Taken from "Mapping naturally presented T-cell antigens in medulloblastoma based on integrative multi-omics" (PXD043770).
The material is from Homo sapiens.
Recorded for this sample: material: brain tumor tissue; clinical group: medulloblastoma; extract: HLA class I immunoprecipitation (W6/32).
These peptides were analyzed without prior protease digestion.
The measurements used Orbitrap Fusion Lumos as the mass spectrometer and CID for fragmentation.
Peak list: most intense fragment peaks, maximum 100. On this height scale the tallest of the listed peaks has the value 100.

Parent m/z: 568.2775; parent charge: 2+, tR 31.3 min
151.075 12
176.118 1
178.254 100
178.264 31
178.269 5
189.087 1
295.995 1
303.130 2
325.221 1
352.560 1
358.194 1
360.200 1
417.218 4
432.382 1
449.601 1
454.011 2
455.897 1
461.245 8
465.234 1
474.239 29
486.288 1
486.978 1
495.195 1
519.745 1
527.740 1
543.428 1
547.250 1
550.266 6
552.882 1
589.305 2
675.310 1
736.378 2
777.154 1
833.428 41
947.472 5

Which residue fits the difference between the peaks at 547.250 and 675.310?
The spacing comes out at 128.060. That corresponds to glutamine (Q), residue mass 128.059.

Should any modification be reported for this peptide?
No.

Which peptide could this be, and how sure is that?
STNPFQTNAR
Posterior probability: 99%

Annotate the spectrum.
189.087	b2
303.130	b3
360.200	y3
417.218	y7++
461.245	y4
465.234	y8-H2O++
474.239	y8++
547.250	b5
589.305	y5
675.310	b6
736.378	y6
833.428	y7
947.472	y8

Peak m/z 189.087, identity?
The ion at m/z 189.087 is b2, corresponding to the first 2 residues (ST), charge 1+.

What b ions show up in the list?
b2, b3, b5 and b6.

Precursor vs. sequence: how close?
Expected m/z 568.2782; deviation -1.2 ppm.